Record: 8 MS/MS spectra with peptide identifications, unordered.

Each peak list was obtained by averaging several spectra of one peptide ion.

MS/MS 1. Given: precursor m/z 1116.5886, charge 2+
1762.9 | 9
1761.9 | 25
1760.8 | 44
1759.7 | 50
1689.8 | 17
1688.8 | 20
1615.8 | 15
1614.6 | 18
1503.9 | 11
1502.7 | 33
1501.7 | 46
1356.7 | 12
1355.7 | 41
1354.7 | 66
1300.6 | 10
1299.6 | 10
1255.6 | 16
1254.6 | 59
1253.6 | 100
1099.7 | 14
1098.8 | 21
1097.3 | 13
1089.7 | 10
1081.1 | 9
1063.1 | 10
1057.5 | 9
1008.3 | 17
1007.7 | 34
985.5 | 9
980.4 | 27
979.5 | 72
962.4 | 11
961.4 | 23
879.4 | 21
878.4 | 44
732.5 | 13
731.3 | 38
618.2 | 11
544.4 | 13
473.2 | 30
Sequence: FAHDFLFTPVEASLLAPQTK
Reliability: 0.90
Annotation:
1762.9 | 9 "y16 iso1"
1761.9 | 25 "y16"
1760.8 | 44 "b16 iso1"
1759.7 | 50 "b16"
1689.8 | 17 "b15 iso1"
1688.8 | 20 "b15"
1615.8 | 15 "n/a"
1614.6 | 18 "n/a"
1503.9 | 11 "n/a"
1502.7 | 33 "y14 iso1"
1501.7 | 46 "y14"
1356.7 | 12 "n/a"
1355.7 | 41 "y13 iso1"
1354.7 | 66 "y13"
1300.6 | 10 "n/a"
1299.6 | 10 "n/a"
1255.6 | 16 "n/a"
1254.6 | 59 "y12 iso1"
1253.6 | 100 "y12"
1099.7 | 14 "n/a"
1098.8 | 21 "n/a"
1097.3 | 13 "n/a"
1089.7 | 10 "n/a"
1081.1 | 9 "n/a"
1063.1 | 10 "n/a"
1057.5 | 9 "y10"
1008.3 | 17 "n/a"
1007.7 | 34 "y18 2+"
985.5 | 9 "n/a"
980.4 | 27 "b8 iso1"
979.5 | 72 "b8"
962.4 | 11 "b8-H2O iso1"
961.4 | 23 "b8-H2O"
879.4 | 21 "b7 iso1"
878.4 | 44 "b7"
732.5 | 13 "n/a"
731.3 | 38 "b6"
618.2 | 11 "b5"
544.4 | 13 "y5"
473.2 | 30 "y4"

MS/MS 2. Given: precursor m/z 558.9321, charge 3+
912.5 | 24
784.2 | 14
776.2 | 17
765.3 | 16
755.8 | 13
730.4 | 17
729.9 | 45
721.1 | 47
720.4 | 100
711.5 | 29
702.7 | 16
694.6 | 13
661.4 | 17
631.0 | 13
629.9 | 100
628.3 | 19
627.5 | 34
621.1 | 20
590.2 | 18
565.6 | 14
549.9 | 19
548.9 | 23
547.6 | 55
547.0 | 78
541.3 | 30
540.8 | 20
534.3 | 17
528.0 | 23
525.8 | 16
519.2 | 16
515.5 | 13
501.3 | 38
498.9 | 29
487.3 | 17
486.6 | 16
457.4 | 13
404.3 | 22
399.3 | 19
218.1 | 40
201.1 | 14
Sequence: ESAEEKPKDAADGEAK
Reliability: 0.99
Annotation:
912.5 | 24 "n/a"
784.2 | 14 "n/a"
776.2 | 17 "y8"
765.3 | 16 "n/a"
755.8 | 13 "n/a"
730.4 | 17 "n/a"
729.9 | 45 "n/a"
721.1 | 47 "n/a"
720.4 | 100 "b14-H2O 2+"
711.5 | 29 "n/a"
702.7 | 16 "n/a"
694.6 | 13 "y13 2+"
661.4 | 17 "y7"
631.0 | 13 "n/a"
629.9 | 100 "y12 2+"
628.3 | 19 "n/a"
627.5 | 34 "b12-H2O 2+"
621.1 | 20 "n/a"
590.2 | 18 "y6"
565.6 | 14 "y11 2+"
549.9 | 19 "n/a"
548.9 | 23 "n/a"
547.6 | 55 "n/a"
547.0 | 78 "n/a"
541.3 | 30 "n/a"
540.8 | 20 "n/a"
534.3 | 17 "b10-H2O 2+"
528.0 | 23 "n/a"
525.8 | 16 "n/a"
519.2 | 16 "y5"
515.5 | 13 "n/a"
501.3 | 38 "y10 2+"
498.9 | 29 "b9-H2O 2+"
487.3 | 17 "n/a"
486.6 | 16 "n/a"
457.4 | 13 "n/a"
404.3 | 22 "y4"
399.3 | 19 "n/a"
218.1 | 40 "y2"
201.1 | 14 "y2-NH3"

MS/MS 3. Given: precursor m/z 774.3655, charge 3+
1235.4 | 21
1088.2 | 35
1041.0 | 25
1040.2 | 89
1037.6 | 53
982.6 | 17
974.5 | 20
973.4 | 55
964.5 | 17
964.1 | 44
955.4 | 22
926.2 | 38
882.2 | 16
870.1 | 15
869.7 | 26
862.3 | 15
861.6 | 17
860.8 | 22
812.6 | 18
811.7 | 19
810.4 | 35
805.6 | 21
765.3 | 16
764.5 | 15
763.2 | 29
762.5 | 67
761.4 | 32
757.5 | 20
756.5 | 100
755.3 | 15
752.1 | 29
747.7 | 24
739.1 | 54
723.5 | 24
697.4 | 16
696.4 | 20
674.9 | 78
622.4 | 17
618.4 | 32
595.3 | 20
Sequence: DGEEPAKEYTDIYSTNIFTK
Reliability: 0.90
Annotation:
1235.4 | 21 "b11"
1088.2 | 35 "b19 2+"
1041.0 | 25 "n/a"
1040.2 | 89 "n/a"
1037.6 | 53 "b18 2+"
982.6 | 17 "n/a"
974.5 | 20 "y8 iso1"
973.4 | 55 "y8"
964.5 | 17 "n/a"
964.1 | 44 "b17 2+"
955.4 | 22 "n/a"
926.2 | 38 "n/a"
882.2 | 16 "n/a"
870.1 | 15 "n/a"
869.7 | 26 "n/a"
862.3 | 15 "y14 2+"
861.6 | 17 "n/a"
860.8 | 22 "n/a"
812.6 | 18 "n/a"
811.7 | 19 "n/a"
810.4 | 35 "y7"
805.6 | 21 "n/a"
765.3 | 16 "n/a"
764.5 | 15 "n/a"
763.2 | 29 "n/a"
762.5 | 67 "n/a"
761.4 | 32 "n/a"
757.5 | 20 "n/a"
756.5 | 100 "b13 2+"
755.3 | 15 "n/a"
752.1 | 29 "n/a"
747.7 | 24 "n/a"
739.1 | 54 "n/a"
723.5 | 24 "y6"
697.4 | 16 "n/a"
696.4 | 20 "n/a"
674.9 | 78 "b12 2+"
622.4 | 17 "y5"
618.4 | 32 "b11 2+"
595.3 | 20 "n/a"

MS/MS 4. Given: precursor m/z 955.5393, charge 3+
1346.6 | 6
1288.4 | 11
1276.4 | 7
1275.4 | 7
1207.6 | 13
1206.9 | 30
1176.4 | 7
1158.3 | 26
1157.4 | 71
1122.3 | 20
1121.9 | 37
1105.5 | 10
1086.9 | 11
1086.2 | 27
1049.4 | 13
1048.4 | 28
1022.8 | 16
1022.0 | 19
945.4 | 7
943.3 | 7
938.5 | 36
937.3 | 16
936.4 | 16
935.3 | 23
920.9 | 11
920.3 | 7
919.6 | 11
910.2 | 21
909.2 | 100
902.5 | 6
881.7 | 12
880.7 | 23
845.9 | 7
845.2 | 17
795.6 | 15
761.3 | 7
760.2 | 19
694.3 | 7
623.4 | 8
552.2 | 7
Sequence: AAFYVAAQLLGAVAGAAILHEITPVEIR
Reliability: 0.90
Annotation:
1346.6 | 6 "b14"
1288.4 | 11 "y25 2+"
1276.4 | 7 "n/a"
1275.4 | 7 "b13"
1207.6 | 13 "n/a"
1206.9 | 30 "y24 2+"
1176.4 | 7 "b12"
1158.3 | 26 "n/a"
1157.4 | 71 "y23 2+"
1122.3 | 20 "n/a"
1121.9 | 37 "y22 2+"
1105.5 | 10 "b11"
1086.9 | 11 "n/a"
1086.2 | 27 "y21 2+"
1049.4 | 13 "b10 iso1"
1048.4 | 28 "b10"
1022.8 | 16 "n/a"
1022.0 | 19 "y20 2+"
945.4 | 7 "n/a"
943.3 | 7 "n/a"
938.5 | 36 "n/a"
937.3 | 16 "n/a"
936.4 | 16 "b9 iso1"
935.3 | 23 "b9"
920.9 | 11 "n/a"
920.3 | 7 "n/a"
919.6 | 11 "n/a"
910.2 | 21 "n/a"
909.2 | 100 "y18 2+"
902.5 | 6 "n/a"
881.7 | 12 "n/a"
880.7 | 23 "y17 2+"
845.9 | 7 "n/a"
845.2 | 17 "y16 2+"
795.6 | 15 "y15 2+"
761.3 | 7 "n/a"
760.2 | 19 "y14 2+"
694.3 | 7 "b7"
623.4 | 8 "b6"
552.2 | 7 "b5"

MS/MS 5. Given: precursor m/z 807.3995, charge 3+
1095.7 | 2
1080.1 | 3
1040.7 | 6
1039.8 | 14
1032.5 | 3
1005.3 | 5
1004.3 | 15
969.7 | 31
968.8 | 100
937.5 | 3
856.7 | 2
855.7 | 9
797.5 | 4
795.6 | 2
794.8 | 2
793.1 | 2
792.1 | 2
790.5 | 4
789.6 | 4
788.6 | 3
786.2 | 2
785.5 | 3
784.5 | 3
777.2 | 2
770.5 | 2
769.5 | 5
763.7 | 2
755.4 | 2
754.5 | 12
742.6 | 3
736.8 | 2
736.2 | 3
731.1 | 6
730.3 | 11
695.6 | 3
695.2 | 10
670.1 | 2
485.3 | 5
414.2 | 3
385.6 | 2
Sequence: DVQAAPEPSHPPKEPAPPSPESR
Reliability: 0.90
Annotation:
1095.7 | 2 "n/a"
1080.1 | 3 "b21 2+"
1040.7 | 6 "n/a"
1039.8 | 14 "y20 2+"
1032.5 | 3 "b10"
1005.3 | 5 "n/a"
1004.3 | 15 "y19 2+"
969.7 | 31 "n/a"
968.8 | 100 "y18 2+"
937.5 | 3 "y9"
856.7 | 2 "n/a"
855.7 | 9 "y16 2+"
797.5 | 4 "n/a"
795.6 | 2 "n/a"
794.8 | 2 "n/a"
793.1 | 2 "n/a"
792.1 | 2 "n/a"
790.5 | 4 "b8-H2O"
789.6 | 4 "n/a"
788.6 | 3 "n/a"
786.2 | 2 "n/a"
785.5 | 3 "n/a"
784.5 | 3 "n/a"
777.2 | 2 "n/a"
770.5 | 2 "y7 iso1"
769.5 | 5 "y7"
763.7 | 2 "n/a"
755.4 | 2 "n/a"
754.5 | 12 "y14-H2O 2+"
742.6 | 3 "b14 2+"
736.8 | 2 "n/a"
736.2 | 3 "n/a"
731.1 | 6 "n/a"
730.3 | 11 "y21-H2O 3+"
695.6 | 3 "n/a"
695.2 | 10 "y13 2+"
670.1 | 2 "n/a"
485.3 | 5 "b5"
414.2 | 3 "b4"
385.6 | 2 "n/a"

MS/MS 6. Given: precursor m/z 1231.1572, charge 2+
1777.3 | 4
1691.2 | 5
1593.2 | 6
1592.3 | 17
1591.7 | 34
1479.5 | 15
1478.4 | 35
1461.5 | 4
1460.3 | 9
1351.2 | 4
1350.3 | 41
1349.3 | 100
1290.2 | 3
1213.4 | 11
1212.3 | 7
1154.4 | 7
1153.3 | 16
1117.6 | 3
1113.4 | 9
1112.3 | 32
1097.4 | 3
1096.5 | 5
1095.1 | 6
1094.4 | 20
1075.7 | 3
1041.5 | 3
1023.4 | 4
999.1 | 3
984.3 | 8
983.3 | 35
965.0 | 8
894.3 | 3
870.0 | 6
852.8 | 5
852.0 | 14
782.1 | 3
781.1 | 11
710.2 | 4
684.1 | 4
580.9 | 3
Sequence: EVLAEAASVLEPVGLPEEAELPAK
Reliability: 0.90
Annotation:
1777.3 | 4 "n/a"
1691.2 | 5 "n/a"
1593.2 | 6 "n/a"
1592.3 | 17 "n/a"
1591.7 | 34 "y15"
1479.5 | 15 "y14 iso1"
1478.4 | 35 "y14"
1461.5 | 4 "n/a"
1460.3 | 9 "n/a"
1351.2 | 4 "n/a"
1350.3 | 41 "y13 iso1"
1349.3 | 100 "y13"
1290.2 | 3 "n/a"
1213.4 | 11 "n/a"
1212.3 | 7 "n/a"
1154.4 | 7 "y11 iso1"
1153.3 | 16 "y11"
1117.6 | 3 "n/a"
1113.4 | 9 "b11 iso1"
1112.3 | 32 "b11"
1097.4 | 3 "y10 iso1"
1096.5 | 5 "y10"
1095.1 | 6 "n/a"
1094.4 | 20 "b11-H2O"
1075.7 | 3 "n/a"
1041.5 | 3 "n/a"
1023.4 | 4 "n/a"
999.1 | 3 "n/a"
984.3 | 8 "n/a"
983.3 | 35 "y9 or b10"
965.0 | 8 "n/a"
894.3 | 3 "n/a"
870.0 | 6 "b9"
852.8 | 5 "n/a"
852.0 | 14 "b9-H2O"
782.1 | 3 "n/a"
781.1 | 11 "n/a"
710.2 | 4 "n/a"
684.1 | 4 "b7"
580.9 | 3 "n/a"

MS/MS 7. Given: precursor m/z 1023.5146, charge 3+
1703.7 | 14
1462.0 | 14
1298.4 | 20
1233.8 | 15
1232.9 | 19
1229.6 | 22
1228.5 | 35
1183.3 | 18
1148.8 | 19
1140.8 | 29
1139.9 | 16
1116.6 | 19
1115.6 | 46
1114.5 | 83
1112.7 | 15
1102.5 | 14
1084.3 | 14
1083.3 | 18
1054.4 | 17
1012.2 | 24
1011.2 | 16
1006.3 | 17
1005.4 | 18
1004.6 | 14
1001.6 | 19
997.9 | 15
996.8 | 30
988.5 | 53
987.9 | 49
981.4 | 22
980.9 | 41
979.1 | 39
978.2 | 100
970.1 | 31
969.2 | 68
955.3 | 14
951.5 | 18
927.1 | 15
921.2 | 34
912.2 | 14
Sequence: ERVEAFLGAELC[Carbamidomethyl]QEAHNPIMSVLGQAAK
Reliability: 0.90
Annotation:
1703.7 | 14 "b15"
1462.0 | 14 "b27 2+"
1298.4 | 20 "b23 2+"
1233.8 | 15 "n/a"
1232.9 | 19 "n/a"
1229.6 | 22 "y12 iso1"
1228.5 | 35 "y12"
1183.3 | 18 "b21-H2O 2+"
1148.8 | 19 "b20 2+"
1140.8 | 29 "n/a"
1139.9 | 16 "n/a"
1116.6 | 19 "n/a"
1115.6 | 46 "y11 iso1"
1114.5 | 83 "y11"
1112.7 | 15 "y21 2+"
1102.5 | 14 "b10"
1084.3 | 14 "n/a"
1083.3 | 18 "b19 2+"
1054.4 | 17 "n/a"
1012.2 | 24 "n/a"
1011.2 | 16 "n/a"
1006.3 | 17 "n/a"
1005.4 | 18 "n/a"
1004.6 | 14 "n/a"
1001.6 | 19 "n/a"
997.9 | 15 "n/a"
996.8 | 30 "n/a"
988.5 | 53 "n/a"
987.9 | 49 "n/a"
981.4 | 22 "n/a"
980.9 | 41 "y27 3+"
979.1 | 39 "n/a"
978.2 | 100 "b17 2+"
970.1 | 31 "n/a"
969.2 | 68 "n/a"
955.3 | 14 "n/a"
951.5 | 18 "b26 3+"
927.1 | 15 "n/a"
921.2 | 34 "b16 2+"
912.2 | 14 "b16-H2O 2+"

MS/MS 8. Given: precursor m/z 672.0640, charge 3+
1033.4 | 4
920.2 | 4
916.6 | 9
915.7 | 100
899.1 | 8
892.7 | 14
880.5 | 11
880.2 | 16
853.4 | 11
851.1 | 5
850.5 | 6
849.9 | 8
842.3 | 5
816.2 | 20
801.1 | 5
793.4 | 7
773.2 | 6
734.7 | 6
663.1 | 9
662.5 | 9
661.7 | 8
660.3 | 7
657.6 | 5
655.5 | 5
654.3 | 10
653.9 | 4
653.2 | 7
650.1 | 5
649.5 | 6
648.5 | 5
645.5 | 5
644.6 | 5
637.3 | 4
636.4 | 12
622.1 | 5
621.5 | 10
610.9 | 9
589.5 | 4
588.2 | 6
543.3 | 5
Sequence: ALAQYLLFLKFYPVVTK
Reliability: 0.99
Annotation:
1033.4 | 4 "b9"
920.2 | 4 "n/a"
916.6 | 9 "n/a"
915.7 | 100 "y15 2+"
899.1 | 8 "n/a"
892.7 | 14 "n/a"
880.5 | 11 "n/a"
880.2 | 16 "y14 2+"
853.4 | 11 "y7"
851.1 | 5 "n/a"
850.5 | 6 "n/a"
849.9 | 8 "n/a"
842.3 | 5 "n/a"
816.2 | 20 "y13 2+"
801.1 | 5 "n/a"
793.4 | 7 "n/a"
773.2 | 6 "n/a"
734.7 | 6 "n/a"
663.1 | 9 "n/a"
662.5 | 9 "n/a"
661.7 | 8 "n/a"
660.3 | 7 "b6"
657.6 | 5 "n/a"
655.5 | 5 "n/a"
654.3 | 10 "n/a"
653.9 | 4 "n/a"
653.2 | 7 "n/a"
650.1 | 5 "n/a"
649.5 | 6 "n/a"
648.5 | 5 "n/a"
645.5 | 5 "n/a"
644.6 | 5 "n/a"
637.3 | 4 "n/a"
636.4 | 12 "n/a"
622.1 | 5 "n/a"
621.5 | 10 "y10 2+"
610.9 | 9 "y15 3+"
589.5 | 4 "n/a"
588.2 | 6 "n/a"
543.3 | 5 "y5"

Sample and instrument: Source species: Rattus norvegicus. MS/MS fragmentation: CID. Fragment m/z values are accurate only to about 0.5.